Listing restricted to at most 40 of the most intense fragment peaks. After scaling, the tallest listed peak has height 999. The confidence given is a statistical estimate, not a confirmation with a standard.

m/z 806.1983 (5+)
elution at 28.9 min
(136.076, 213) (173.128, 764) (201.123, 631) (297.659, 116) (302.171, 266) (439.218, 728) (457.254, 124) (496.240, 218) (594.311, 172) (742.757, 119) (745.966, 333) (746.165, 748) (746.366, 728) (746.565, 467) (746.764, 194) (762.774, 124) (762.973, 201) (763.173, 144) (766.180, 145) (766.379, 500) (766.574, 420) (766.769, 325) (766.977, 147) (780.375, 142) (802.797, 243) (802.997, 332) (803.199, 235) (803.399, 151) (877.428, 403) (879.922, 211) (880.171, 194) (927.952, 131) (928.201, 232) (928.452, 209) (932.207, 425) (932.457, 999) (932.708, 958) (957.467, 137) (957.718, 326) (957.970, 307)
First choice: SLTPLFKTGEHQDFKNRSLYYAFYENPGEHNAPR (prob. 60%); or another sequence or form (prob. 40%)
Peak assignments:
(136.076, 213)[Y immonium] (173.128, 764)[a2] (201.123, 631)[b2] (297.659, 116)[y5^2] (302.171, 266)[b3] (439.218, 728)[y8^2] (457.254, 124)[y4] (496.240, 218)[y9^2] (594.311, 172)[y5] (742.757, 119)[none] (745.966, 333)[y31^5] (746.165, 748)[y31^5 M+1] (746.366, 728)[y31^5 M+2] (746.565, 467)[y31^5 M+3] (746.764, 194)[none] (762.774, 124)[none] (762.973, 201)[none] (763.173, 144)[none] (766.180, 145)[none] (766.379, 500)[none] (766.574, 420)[none] (766.769, 325)[none] (766.977, 147)[none] (780.375, 142)[y7] (802.797, 243)[prec-NH3^5] (802.997, 332)[prec-NH3^5 M+1] (803.199, 235)[prec-NH3^5 M+2] (803.399, 151)[prec-NH3^5 M+3] (877.428, 403)[y8] (879.922, 211)[none] (880.171, 194)[none] (927.952, 131)[none] (928.201, 232)[none] (928.452, 209)[none] (932.207, 425)[none] (932.457, 999)[none] (932.708, 958)[none] (957.467, 137)[none] (957.718, 326)[none] (957.970, 307)[none]

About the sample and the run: Species of origin: Akkermansia muciniphila ATCC BAA-835. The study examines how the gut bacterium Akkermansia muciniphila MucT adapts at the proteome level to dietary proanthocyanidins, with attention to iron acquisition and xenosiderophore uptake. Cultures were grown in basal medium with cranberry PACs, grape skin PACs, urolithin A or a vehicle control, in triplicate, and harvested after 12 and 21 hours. Sample details: strain: MucT (ATCC BAA-835); material: cells; medium: basal medium; treatment: vehicle control; time: 21 h. The protease here was trypsin. Peptides were fragmented with HCD and the spectra were recorded on Orbitrap Exploris 480.